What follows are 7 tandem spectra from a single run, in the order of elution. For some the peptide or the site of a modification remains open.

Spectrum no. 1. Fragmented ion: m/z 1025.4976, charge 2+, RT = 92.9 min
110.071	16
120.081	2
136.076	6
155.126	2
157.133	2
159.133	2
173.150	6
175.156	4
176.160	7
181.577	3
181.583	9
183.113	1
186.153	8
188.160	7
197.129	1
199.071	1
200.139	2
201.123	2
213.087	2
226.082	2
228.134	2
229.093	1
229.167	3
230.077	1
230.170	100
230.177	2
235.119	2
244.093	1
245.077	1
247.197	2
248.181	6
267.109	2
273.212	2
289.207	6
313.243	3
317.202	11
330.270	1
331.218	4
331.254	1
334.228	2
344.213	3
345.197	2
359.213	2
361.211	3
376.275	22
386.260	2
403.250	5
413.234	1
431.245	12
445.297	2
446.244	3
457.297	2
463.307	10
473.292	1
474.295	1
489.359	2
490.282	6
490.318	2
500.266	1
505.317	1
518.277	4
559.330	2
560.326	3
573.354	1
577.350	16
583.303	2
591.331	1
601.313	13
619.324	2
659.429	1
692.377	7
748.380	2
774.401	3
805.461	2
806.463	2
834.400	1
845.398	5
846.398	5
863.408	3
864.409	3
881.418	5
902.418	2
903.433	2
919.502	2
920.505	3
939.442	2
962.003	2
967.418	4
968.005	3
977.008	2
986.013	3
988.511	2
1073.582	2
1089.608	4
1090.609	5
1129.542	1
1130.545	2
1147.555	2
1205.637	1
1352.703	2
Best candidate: (tmt)-SNST(ph)FDGLNIDNSK(tmt)
Match confidence: very likely
Error: -0.7 ppm | Cleavages seen: 10 of 13 | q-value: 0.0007 | Organism: Plasmodium falciparum | Neutral mass: 2048.981 Da
Explained peaks:
cleaved tag: 230.170
y1: 376.275
y3: 577.350
b4-H3PO4: 601.313
b2: 431.245
b1: 317.202
y2: 463.307
y4: 692.377
a3: 490.282
a1: 289.207
y8 M+1: 1090.609
a2: 403.250
b3: 518.277
y8: 1089.608
y3-NH3: 560.326
b6-H3PO4 M+1: 864.409
b6-H3PO4: 863.408
y6 M+1: 920.505
y6: 919.502
b5-H3PO4: 748.380
imm(F): 120.081
y5: 805.461
y2-H2O: 445.297
b9-H3PO4: 1147.555
b3-H2O: 500.266
b2-H2O: 413.234

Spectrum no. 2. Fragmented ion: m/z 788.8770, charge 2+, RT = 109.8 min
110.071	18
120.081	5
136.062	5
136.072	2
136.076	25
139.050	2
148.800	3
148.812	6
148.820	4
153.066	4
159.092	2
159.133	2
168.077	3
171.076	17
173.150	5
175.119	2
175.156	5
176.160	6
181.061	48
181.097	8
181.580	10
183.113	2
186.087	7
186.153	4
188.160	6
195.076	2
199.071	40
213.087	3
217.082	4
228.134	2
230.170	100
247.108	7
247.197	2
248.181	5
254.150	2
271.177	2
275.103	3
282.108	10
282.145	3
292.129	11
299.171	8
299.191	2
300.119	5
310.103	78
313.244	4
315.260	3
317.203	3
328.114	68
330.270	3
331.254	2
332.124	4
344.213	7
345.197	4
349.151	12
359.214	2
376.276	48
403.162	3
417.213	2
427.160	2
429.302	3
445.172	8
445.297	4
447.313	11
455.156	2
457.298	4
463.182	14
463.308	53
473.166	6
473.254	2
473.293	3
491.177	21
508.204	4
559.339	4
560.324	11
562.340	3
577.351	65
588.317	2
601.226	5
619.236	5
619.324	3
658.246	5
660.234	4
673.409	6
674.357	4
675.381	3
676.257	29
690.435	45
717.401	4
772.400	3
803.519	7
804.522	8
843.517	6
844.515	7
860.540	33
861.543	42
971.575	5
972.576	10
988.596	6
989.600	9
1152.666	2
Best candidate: (ac)-SS(ph)EYQGLLNSK(tmt)
Match confidence: likely
Lower-ranked matches: (ac)-S(ph)SEYQGLLNSK(tmt) (long shot)
The site of the modification is ambiguous.
Organism: Plasmodium falciparum | Neutral mass: 1575.739 Da
Explained peaks, taking the likeliest candidate:
cleaved tag: 230.170
b3-H3PO4: 328.114
y3: 577.351
y2: 463.308
y1: 376.276
y4: 690.435
b2-H3PO4: 199.071
y6: 860.540
b6-H3PO4: 676.257
imm(Y): 136.076
b4-H3PO4: 491.177
YQG internal: 349.151
YQ internal: 292.129
y3-NH3: 560.324
QGL internal: 299.171
QG internal: 186.087
y5: 803.519
y4-NH3: 673.409
y6-NH3: 843.517
y7: 988.596
b5-H3PO4: 619.236
y7-NH3: 971.575
y3-H2O: 559.339
y2-H2O: 445.297
LN internal: 228.134

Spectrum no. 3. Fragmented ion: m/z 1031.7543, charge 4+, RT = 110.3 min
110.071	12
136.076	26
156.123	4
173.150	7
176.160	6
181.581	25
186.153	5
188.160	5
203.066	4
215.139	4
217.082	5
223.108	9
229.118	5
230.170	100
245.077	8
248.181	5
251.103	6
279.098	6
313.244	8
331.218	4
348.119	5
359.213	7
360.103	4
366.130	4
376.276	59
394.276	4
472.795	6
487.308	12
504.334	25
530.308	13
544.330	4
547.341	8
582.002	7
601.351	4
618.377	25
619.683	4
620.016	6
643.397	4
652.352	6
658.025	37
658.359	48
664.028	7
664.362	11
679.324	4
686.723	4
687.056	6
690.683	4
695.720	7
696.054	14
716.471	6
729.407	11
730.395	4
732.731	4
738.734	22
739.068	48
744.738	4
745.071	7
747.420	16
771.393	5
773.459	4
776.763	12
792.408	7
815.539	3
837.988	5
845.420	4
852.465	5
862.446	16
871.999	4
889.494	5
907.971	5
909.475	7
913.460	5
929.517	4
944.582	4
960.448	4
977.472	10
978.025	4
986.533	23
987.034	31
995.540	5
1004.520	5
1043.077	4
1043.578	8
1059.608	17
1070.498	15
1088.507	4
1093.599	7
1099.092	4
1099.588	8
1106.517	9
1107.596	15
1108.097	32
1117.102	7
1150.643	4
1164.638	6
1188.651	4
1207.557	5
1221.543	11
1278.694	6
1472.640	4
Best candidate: (tmt)-EK(tmt)VEDEK(tmt)QS(ph)NDIEILDSYDEDDENQK(tmt)
Match confidence: near certain
Error: +1.5 ppm | Cleavages seen: 17 of 25 | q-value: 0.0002 | Organism: Plasmodium falciparum | Neutral mass: 4122.988 Da
Explained peaks:
cleaved tag: 230.170
y1: 376.276
b13-H3PO4 2+ M+1: 1108.097
b11-H3PO4 2+ M+1: 987.034
imm(Y): 136.076
y3: 618.377
y2: 504.334
b11-H3PO4 2+: 986.533
b5: 1059.608
y5: 862.446
y4: 747.420
b13-H3PO4 2+: 1107.596
b5 2+: 530.308
y2-NH3: 487.308
y4-H2O: 729.407
y8: 1221.543
y6: 977.472
y7: 1106.517
b12-H3PO4 2+ M+1: 1043.578
b1: 359.213
b2: 716.471
b4 2+: 472.795
b13 3+: 771.393
DSY-H2O internal: 348.119
b24 3+: 1207.557
y7-H2O: 1088.507
b11 3+: 690.683
y3-NH3: 601.351
b9-H3PO4 2+: 871.999
DSY internal: 366.130
a1: 331.218
y4-NH3: 730.395
y6-NH3: 960.448
b4: 944.582
b6: 1188.651
y5-NH3: 845.420
b12-H3PO4 2+: 1043.077
b7 2+: 773.459
DED internal: 360.103
b3: 815.539

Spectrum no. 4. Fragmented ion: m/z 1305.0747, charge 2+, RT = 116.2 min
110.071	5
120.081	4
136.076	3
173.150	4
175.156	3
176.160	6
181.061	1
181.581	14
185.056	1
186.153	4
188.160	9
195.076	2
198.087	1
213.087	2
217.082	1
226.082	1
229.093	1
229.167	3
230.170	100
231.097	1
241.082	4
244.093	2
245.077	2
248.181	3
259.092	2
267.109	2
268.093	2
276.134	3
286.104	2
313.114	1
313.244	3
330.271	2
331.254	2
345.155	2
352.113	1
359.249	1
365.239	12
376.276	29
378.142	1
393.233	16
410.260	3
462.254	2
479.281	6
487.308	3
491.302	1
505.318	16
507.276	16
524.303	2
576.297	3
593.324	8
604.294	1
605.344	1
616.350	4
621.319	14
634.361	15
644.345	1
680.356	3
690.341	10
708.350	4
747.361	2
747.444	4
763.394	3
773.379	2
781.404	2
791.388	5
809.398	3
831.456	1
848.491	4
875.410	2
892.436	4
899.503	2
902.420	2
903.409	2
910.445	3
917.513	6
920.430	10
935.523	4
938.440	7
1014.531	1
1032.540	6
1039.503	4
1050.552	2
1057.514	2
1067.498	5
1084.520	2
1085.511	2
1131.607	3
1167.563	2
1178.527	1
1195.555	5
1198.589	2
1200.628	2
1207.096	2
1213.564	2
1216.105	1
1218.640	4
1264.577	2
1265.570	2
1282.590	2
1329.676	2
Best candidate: (tmt)-YNNSTEFQS(ph)VDS(ph)TIEEK(tmt)
Match confidence: very likely
Error: -1.5 ppm | Cleavages seen: 13 of 16 | Organism: Plasmodium falciparum | Neutral mass: 2608.135 Da
Explained peaks:
cleaved tag: 230.170
y1: 376.276
b2: 507.276
y2: 505.318
b1: 393.233
y3: 634.361
b3: 621.319
a1: 365.239
b4-H2O: 690.341
b6-H2O: 920.430
a3: 593.324
b6: 938.440
y7-H3PO4: 1032.540
a2: 479.281
y6-H3PO4: 917.513
b5-H2O: 791.388
b7-H2O: 1067.498
b8-H2O: 1195.555
y4: 747.444
imm(F): 120.081
y3-H2O: 616.350
y5: 848.491
b4: 708.350
EE-H2O internal: 241.082
y2-H2O: 487.308
imm(Y): 136.076
y8-H3PO4: 1131.607
a4: 680.356
b5: 809.398
FQ internal: 276.134
a6: 910.445
b8: 1213.564
a7: 1057.514
b9-H3PO4: 1282.590
b7: 1085.511
EE internal: 259.092
y13-H3PO4 2+: 902.420
TE-H2O internal: 213.087
a5: 781.404
NN internal: 229.093
y1-NH3: 359.249
TE internal: 231.097
b3-NH3: 604.294

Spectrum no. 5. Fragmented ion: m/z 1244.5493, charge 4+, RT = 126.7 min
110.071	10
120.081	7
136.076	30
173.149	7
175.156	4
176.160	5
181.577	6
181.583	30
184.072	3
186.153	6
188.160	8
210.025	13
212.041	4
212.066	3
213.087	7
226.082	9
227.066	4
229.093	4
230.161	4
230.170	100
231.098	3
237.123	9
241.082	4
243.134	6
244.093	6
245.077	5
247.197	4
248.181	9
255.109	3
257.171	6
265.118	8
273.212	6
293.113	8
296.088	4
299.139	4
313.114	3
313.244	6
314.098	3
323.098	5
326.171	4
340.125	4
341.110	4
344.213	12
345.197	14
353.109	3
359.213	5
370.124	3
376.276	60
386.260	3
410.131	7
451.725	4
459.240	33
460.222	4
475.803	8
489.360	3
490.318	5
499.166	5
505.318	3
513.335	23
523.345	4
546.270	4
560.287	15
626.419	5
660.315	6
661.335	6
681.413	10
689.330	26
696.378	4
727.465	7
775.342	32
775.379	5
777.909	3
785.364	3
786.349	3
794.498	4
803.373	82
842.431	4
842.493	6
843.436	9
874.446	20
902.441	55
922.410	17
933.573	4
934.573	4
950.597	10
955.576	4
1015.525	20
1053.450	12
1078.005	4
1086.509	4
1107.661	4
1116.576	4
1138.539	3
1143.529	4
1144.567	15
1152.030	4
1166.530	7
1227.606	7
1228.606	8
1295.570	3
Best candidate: (tmt)-NDTENVIETYENNAS(ph)LNESNDEENEDEYYYDRIGTFK(tmt)
Match confidence: long shot
Lower-ranked matches: (tmt)-NDTENVIETYENNASLNES(ph)NDEENEDEYYYDRIGTFK(tmt) (long shot); (tmt)-NDTENVIET(ph)YENNASLNESNDEENEDEYYYDRIGTFK(tmt) (long shot); (tmt)-NDTENVIETY(ph)ENNASLNESNDEENEDEYYYDRIGTFK(tmt) (long shot)
The site of the modification is ambiguous.
Organism: Plasmodium falciparum | Neutral mass: 4974.168 Da
Explained peaks, taking the likeliest candidate:
cleaved tag: 230.170
b5: 803.373
y1: 376.276
b6: 902.441
b2: 459.240
imm(Y): 136.076
b4: 689.330
b7: 1015.525
a6: 874.446
b3: 560.287
b8: 1144.567
b1: 344.213
y4: 681.413
y6: 950.597
EN-H2O internal: 226.082
TY-CO internal: 237.123
YE internal: 293.113
TY internal: 265.118
b9-H2O M+1: 1228.606
y6 2+: 475.803
imm(F): 120.081
b9-H2O: 1227.606
TE-H2O internal: 213.087
EN internal: 244.093
IE internal: 243.134
a4: 661.335
DE internal: 245.077
a5: 775.379
y11 2+: 842.431
DE-H2O internal: 227.066
y6-NH3 M+1: 934.573
y5: 794.498
y9 2+: 696.378
NN internal: 229.093
a8: 1116.576
y2: 523.345
y6-NH3: 933.573
TE internal: 231.098
b5-NH3: 786.349
y10 2+: 777.909
b5-H2O: 785.364

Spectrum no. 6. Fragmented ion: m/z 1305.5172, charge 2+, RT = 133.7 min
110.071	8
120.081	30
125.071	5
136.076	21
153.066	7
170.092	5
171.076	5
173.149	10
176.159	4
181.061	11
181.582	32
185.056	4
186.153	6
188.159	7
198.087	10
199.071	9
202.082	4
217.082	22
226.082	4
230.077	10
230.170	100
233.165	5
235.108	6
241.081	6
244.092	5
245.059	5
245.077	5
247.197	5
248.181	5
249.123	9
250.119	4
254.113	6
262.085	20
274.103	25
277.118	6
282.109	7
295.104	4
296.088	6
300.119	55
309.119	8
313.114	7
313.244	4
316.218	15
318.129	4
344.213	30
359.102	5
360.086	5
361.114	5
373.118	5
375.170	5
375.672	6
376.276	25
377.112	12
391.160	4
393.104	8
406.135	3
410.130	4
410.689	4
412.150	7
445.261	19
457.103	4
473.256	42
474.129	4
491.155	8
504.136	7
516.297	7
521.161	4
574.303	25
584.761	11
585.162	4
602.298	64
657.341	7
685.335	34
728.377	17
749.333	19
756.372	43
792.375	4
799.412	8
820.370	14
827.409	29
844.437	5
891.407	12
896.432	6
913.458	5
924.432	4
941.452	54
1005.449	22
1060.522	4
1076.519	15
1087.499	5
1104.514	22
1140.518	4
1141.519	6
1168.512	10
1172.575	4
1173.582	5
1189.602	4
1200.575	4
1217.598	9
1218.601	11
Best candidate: (tmt)-NEEM(ox)AANYLFENM(ox)NDFTS(ph)E
Match confidence: very likely
Lower-ranked matches: (tmt)-NEEM(ox)AANYLFENM(ox)NDFT(ph)SE (long shot)
The site of the modification is ambiguous.
Error: +0.8 ppm | Cleavages seen: 8 of 18 | Organism: Plasmodium falciparum | Neutral mass: 2609.020 Da
Explained peaks, taking the likeliest candidate:
cleaved tag: 230.170
b3: 602.298
b7-CH4SO: 941.452
b5-CH4SO: 756.372
b2: 473.256
b4-CH4SO: 685.335
b1: 344.213
imm(F): 120.081
b6-CH4SO: 827.409
a3: 574.303
b8-CH4SO: 1104.514
y2-H3PO4: 217.082
b7: 1005.449
imm(Y): 136.076
a2: 445.261
b4: 749.333
a1: 316.218
b5: 820.370
M(ox)ND internal: 377.112
b6: 891.407
b9-CH4SO M+1: 1218.601
b8: 1168.512
b9-CH4SO: 1217.598
NM(ox)ND internal: 491.155
FEN internal: 391.160
a8: 1140.518
y3-H3PO4: 318.129
a5: 792.375

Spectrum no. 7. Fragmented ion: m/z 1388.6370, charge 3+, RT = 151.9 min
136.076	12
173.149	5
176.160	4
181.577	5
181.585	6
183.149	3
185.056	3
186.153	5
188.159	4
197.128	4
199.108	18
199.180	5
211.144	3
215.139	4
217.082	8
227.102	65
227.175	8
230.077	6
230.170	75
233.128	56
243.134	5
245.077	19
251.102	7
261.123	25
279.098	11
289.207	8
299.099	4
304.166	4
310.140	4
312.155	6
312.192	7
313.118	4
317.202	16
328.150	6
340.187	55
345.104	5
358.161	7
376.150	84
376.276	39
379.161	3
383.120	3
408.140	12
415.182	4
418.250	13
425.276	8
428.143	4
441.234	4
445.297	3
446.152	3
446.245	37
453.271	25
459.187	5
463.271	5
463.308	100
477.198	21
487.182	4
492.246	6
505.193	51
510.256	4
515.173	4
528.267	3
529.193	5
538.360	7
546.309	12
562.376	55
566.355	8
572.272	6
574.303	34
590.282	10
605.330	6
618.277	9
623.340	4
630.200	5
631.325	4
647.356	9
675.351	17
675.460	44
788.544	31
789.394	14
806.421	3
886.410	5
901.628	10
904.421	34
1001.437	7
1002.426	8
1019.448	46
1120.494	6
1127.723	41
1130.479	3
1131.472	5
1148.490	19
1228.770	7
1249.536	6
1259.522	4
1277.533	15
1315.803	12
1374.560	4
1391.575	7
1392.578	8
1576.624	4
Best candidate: (tmt)-SEQTNDDEENS(ph)DTDNDLPYDEISTPEILLVSK(tmt)
Match confidence: toss-up
Lower-ranked matches: (tmt)-SEQTNDDEENSDT(ph)DNDLPYDEISTPEILLVSK(tmt) (long shot); (tmt)-SEQTNDDEENSDTDNDLPY(ph)DEISTPEILLVSK(tmt) (long shot)
The site of the modification is ambiguous.
Organism: Plasmodium falciparum | Neutral mass: 4162.889 Da
Explained peaks, taking the likeliest candidate:
y2: 463.308
PYD internal: 376.150
cleaved tag: 230.170
PE internal: 227.102
PY-CO internal: 233.128
y3: 562.376
PEI internal: 340.187
PYDE internal: 505.193
b7: 1019.448
y4: 675.460
y8: 1127.723
y1: 376.276
b2: 446.245
b3: 574.303
b6: 904.421
y5: 788.544
PEIL internal: 453.271
PY internal: 261.123
DE internal: 245.077
b8: 1148.490
TP internal: 199.108
b4: 675.351
b1: 317.202
b9: 1277.533
b5: 789.394
a2: 418.250
imm(Y): 136.076
y10: 1315.803
a3: 546.309
YDE internal: 408.140
YD internal: 279.098
y6: 901.628
PYDEI internal: 618.277
a4: 647.356
PEILL internal: 566.355
DT internal: 217.082
b10 M+1: 1392.578
b7-NH3: 1002.426
a1: 289.207
IL internal: 227.175
b10: 1391.575
y9: 1228.770
YD-CO internal: 251.102
b7-H2O: 1001.437
DEI internal: 358.161
TPE internal: 328.150
a8: 1120.494
ND internal: 230.077
a9: 1249.536
NDD internal: 345.104
IL-CO internal: 199.180
b8-NH3: 1131.472
b6-H2O: 886.410
EI internal: 243.134
EI-CO internal: 215.139
b9-H2O: 1259.522
TPEI internal: 441.234
b10-NH3: 1374.560
TPE-H2O internal: 310.140
STPE internal: 415.182
b8-H2O: 1130.479
y2-H2O: 445.297
LP-CO internal: 183.149
TNDD internal: 446.152
LP internal: 211.144

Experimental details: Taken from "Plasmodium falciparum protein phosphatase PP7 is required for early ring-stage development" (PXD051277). Sample source (organism): Plasmodium falciparum 3D7. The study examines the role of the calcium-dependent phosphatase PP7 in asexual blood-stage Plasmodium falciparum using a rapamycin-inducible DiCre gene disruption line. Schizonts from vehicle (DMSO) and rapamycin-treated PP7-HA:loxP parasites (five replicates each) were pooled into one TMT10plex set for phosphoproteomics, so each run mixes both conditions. Sample conditions: strain: 3D7 DiCre PP7-HA:loxP; material: schizonts (saponin-lysed parasite pellet); medium: RPMI 1640 with Albumax II in human erythrocytes; extract: SMOAC phosphopeptide enrichment, basic reversed-phase fractionation; tmt channels: vehicle (DMSO) vs rapamycin-induced PP7 disruption, 5 each; fraction: fraction 4. Protein cleavage by trypsin. The instrument in this experiment was Orbitrap Eclipse; ions were fragmented by HCD.